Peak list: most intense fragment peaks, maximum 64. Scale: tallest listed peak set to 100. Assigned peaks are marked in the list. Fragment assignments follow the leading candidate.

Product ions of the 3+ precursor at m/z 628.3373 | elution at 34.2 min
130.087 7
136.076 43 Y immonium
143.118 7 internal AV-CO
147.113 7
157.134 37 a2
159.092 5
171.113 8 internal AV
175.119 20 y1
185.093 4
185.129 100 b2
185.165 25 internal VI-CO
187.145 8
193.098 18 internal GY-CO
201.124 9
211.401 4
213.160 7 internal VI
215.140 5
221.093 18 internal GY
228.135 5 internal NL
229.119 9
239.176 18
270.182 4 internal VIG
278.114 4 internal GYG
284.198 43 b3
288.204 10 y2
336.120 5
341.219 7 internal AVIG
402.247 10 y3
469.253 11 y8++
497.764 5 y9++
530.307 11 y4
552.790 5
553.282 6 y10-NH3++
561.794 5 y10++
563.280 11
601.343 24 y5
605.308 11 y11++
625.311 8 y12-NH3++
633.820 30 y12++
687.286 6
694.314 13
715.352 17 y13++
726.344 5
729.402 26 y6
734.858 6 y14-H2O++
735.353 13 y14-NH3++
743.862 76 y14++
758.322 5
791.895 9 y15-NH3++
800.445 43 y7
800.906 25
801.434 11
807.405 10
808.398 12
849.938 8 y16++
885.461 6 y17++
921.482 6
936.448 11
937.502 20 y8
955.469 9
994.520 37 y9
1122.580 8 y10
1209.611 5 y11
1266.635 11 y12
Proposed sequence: IAVIGYGSQGHAQAQNLR
Estimated probability: 99%
Chemical formula: C81H131N27O25; Precursor mass error: +4.8 ppm; Bonds covered: 17 of 17; Measured neutral mass: 1881.990 Da

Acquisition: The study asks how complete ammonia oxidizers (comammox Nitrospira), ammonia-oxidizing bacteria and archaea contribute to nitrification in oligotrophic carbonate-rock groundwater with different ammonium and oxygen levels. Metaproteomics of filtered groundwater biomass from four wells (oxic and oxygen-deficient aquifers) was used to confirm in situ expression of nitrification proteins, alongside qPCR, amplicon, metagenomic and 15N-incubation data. Conditions of this sample: material: groundwater filter biomass (0.2 µm); setting: karstic carbonate rock aquifer groundwater; extract: phenol-chloroform protein extract, in-gel tryptic digest. Proteins were digested with trypsin. Run on Q Exactive HF, fragmented with HCD.